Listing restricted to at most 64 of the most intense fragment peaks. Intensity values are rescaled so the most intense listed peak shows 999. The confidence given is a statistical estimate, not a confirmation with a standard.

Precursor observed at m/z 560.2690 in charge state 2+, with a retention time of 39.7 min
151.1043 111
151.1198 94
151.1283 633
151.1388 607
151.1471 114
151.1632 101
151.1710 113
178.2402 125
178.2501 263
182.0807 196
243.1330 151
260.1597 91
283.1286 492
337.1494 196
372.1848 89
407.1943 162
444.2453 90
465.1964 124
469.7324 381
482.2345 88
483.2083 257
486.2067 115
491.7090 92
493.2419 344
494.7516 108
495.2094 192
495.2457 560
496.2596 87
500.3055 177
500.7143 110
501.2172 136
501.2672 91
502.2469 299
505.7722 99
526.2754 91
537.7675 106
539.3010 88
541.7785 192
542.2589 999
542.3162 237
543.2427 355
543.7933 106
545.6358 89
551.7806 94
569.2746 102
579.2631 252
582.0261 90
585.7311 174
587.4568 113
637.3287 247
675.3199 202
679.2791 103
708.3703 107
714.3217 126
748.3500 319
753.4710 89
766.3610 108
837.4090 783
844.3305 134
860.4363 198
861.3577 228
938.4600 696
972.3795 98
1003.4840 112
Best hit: QPQPSVAETY
Certainty: confident, 99%
Mods: none | Explained intensity: 26% | Bond coverage: 5 of 9 | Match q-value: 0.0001 | Protein match: Zinc finger RNA-binding protein (ZFR, Q96KR1) | Organism: Homo sapiens | Precursor neutral mass: 1118.523 Da | Order not shown by the fragments: Q1-Q3, P4-V6
Labelled peaks:
151.1043 111 ?
151.1198 94 ?
151.1283 633 ?
151.1388 607 ?
151.1471 114 ?
151.1632 101 ?
151.1710 113 ?
178.2402 125 ?
178.2501 263 ?
182.0807 196 y1
243.1330 151 ?
260.1597 91 ?
283.1286 492 y2
337.1494 196 b3-NH3
372.1848 89 ?
407.1943 162 ?
444.2453 90 ?
465.1964 124 y4-H2O
469.7324 381 ?
482.2345 88 ?
483.2083 257 y4
486.2067 115 ?
491.7090 92 ?
493.2419 344 ?
494.7516 108 ?
495.2094 192 ?
495.2457 560 ?
496.2596 87 ?
500.3055 177 ?
500.7143 110 ?
501.2172 136 ?
501.2672 91 ?
502.2469 299 ?
505.7722 99 ?
526.2754 91 ?
537.7675 106 ?
539.3010 88 ?
541.7785 192 ?
542.2589 999 ?
542.3162 237 ?
543.2427 355 ?
543.7933 106 ?
545.6358 89 ?
551.7806 94 ?
569.2746 102 ?
579.2631 252 ?
582.0261 90 ?
585.7311 174 ?
587.4568 113 ?
637.3287 247 b6
675.3199 202 ?
679.2791 103 ?
708.3703 107 b7
714.3217 126 ?
748.3500 319 y7-H2O
753.4710 89 ?
766.3610 108 y7
837.4090 783 b8
844.3305 134 ?
860.4363 198 ?
861.3577 228 ?
938.4600 696 b9
972.3795 98 ?
1003.4840 112 ?

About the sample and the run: Organism of origin: Homo sapiens. Recorded for this sample: material: CD34-enriched hematopoietic progenitor cells from mobilized blood; clinical group: benign (no hematological malignancy); extract: HLA class I peptides (W6/32 immunoaffinity); method: nano-LC-MS/MS, Orbitrap Fusion Lumos, CID, positive. The peptides were analyzed without enzymatic digestion. Frag. method: CID.